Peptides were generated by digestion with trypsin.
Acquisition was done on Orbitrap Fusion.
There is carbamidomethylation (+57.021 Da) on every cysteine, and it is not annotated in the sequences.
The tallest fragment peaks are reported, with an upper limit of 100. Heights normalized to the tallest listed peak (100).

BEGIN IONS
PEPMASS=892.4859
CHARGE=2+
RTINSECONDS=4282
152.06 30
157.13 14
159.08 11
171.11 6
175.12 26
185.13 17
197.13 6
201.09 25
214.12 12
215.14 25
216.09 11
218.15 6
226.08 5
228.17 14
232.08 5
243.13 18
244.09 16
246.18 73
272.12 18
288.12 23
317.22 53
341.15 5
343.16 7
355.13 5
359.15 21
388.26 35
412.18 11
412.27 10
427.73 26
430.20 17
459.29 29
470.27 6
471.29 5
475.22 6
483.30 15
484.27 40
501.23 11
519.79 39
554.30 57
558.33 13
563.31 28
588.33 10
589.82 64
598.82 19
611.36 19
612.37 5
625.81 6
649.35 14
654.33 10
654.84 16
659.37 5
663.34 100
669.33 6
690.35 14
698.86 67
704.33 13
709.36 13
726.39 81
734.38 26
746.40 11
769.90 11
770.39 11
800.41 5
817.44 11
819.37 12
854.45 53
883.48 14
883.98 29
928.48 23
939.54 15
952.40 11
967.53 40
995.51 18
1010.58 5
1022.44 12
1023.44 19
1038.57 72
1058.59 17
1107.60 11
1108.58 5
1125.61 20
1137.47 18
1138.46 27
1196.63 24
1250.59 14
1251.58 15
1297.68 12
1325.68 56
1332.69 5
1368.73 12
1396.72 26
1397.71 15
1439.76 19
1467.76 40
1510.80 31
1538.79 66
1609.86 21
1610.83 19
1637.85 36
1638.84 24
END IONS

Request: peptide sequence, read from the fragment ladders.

The precursor m/z of 892.4859 at charge 2+ translates to a neutral mass of 1782.957 Da.

Stepping through the y ions from the C-terminus, beginning from water plus a proton (19.018):
y2 246.18: +227.16 = a gap that could be K + V
y3 317.22: +71.04 = A
y4 388.26: +71.04 = A
y5 459.29: +71.03 = A
y6 588.33: +129.04 = E
y7 659.37: +71.04 = A
y8 746.40: +87.03 = S
y9 817.44: +71.04 = A
y11 1058.59: +241.15 = a gap that could be L/I + Q
The gap from the last y ion to the whole peptide (MH+) is 725.37, which corresponds to an unread stretch

Here is the b series, read from the N-terminus and starting from a proton (1.007):
b(n) 412.27: +411.26 = an unread stretch
b(n) 483.30: +71.03 = A
b(n) 611.36: +128.06 = Q
b(n) 726.39: +115.03 = D
b(n) 854.45: +128.06 = Q
b(n) 967.53: +113.08 = L/I
b(n) 1038.57: +71.04 = A
b(n) 1125.61: +87.04 = S
b(n) 1196.63: +71.02 = A
b(n) 1325.68: +129.05 = E
b(n) 1396.72: +71.04 = A
b(n) 1467.76: +71.04 = A
b(n) 1538.79: +71.03 = A
b(n) 1637.85: +99.06 = V
Delta mass, final b ion to full peptide (MH+ minus water): 128.10 = K

From these steps alone: [411.26 Da]AQDQLASAEAAAVK. L is written for L/I.

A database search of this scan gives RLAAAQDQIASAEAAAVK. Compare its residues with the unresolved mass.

411.26 Da is RLAA, whose residues add up to 411.259.
The whole peptide comes to 1782.959 Da, against 1782.957 measured.

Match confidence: 99%
Explained peaks: 157.13 (LA-CO internal); 159.08 (AS internal); 171.11 (AV internal); 185.13 (LA internal); 201.09 (AE internal); 214.12 (AAA internal); 228.17 (y2-H2O); 244.09 (QD internal); 246.18 (y2); 272.12 (AEA internal); 288.12 (SAE internal); 317.22 (y3); 343.16 (AEAA internal); 359.15 (ASAE internal); 388.26 (y4); 412.27 (b4); 459.29 (y5); 483.30 (b5); 484.27 (b9++); 519.79 (b10++); 554.30 (b11-H2O++); 563.31 (b11++); 588.33 (y6); 589.82 (b12-H2O++); 598.82 (b12++); 611.36 (b6); 654.33 (b13-H2O++); 654.84 (b13-NH3++); 659.37 (y7); 663.34 (b13++); 690.35 (b14-NH3++); 698.86 (b14++); 709.36 (b7-NH3); 726.39 (b7); 734.38 (b15++); 746.40 (y8); 769.90 (b16++); 800.41 (y9-NH3); 817.44 (y9); 854.45 (b8); 883.48 (precursor-H2O++); 883.98 (precursor-NH3++); 939.54 (a9); 967.53 (b9); 1010.58 (a10); 1038.57 (b10); 1058.59 (y11); 1107.60 (b11-H2O); 1108.58 (b11-NH3); 1125.61 (b11); 1196.63 (b12); 1297.68 (a13); 1325.68 (b13); 1368.73 (a14); 1396.72 (b14); 1439.76 (a15); 1467.76 (b15); 1510.80 (a16); 1538.79 (b16); 1609.86 (y17-H2O); 1610.83 (y17-NH3); 1637.85 (b17)